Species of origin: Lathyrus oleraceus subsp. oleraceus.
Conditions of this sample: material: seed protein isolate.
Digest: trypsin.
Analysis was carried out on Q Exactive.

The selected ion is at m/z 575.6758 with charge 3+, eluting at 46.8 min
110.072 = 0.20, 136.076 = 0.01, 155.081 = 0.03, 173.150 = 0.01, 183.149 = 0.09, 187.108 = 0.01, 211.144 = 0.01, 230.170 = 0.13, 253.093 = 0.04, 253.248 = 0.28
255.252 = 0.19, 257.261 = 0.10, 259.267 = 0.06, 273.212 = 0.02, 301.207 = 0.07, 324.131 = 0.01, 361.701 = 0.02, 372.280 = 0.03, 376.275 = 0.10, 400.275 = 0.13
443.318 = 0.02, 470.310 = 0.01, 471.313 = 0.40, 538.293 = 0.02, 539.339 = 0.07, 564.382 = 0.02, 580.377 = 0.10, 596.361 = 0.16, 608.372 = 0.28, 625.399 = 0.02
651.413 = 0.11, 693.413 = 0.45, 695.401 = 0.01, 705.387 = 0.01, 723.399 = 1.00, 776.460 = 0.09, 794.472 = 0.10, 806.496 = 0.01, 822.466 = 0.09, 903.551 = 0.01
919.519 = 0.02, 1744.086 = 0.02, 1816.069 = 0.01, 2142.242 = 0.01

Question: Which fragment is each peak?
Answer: {"110.072": "imm. H", "136.076": "imm. Y", "155.081": "int. PG", "183.149": "int. PI-CO", "211.144": "int. PI", "230.170": "tag ion", "253.093": "int. HD", "273.212": "a1+", "301.207": "b1+", "324.131": "int. AHD", "372.280": "a2+", "376.275": "y1+", "400.275": "b2+", "443.318": "a3+", "471.313": "b3+", "539.339": "y2+", "580.377": "a4+", "596.361": "y3+", "608.372": "b4+", "693.413": "y4+", "695.401": "a5+", "705.387": "b5-H2O+", "723.399": "b5+", "794.472": "a6+", "806.496": "y5+", "822.466": "b6+", "903.551": "y6+", "919.519": "b7+"}

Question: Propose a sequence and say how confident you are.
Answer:
#1 [TMT6plex]-AVAHDVPIPGYK[TMT6plex], probability 0.99

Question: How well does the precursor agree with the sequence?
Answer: By calculation the m/z is 575.6748, which means an error of +1.7 ppm.

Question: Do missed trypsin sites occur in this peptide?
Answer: No site was missed.

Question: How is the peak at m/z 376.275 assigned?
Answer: m/z 376.275 represents y1+, namely the last residue (K), charge 1+.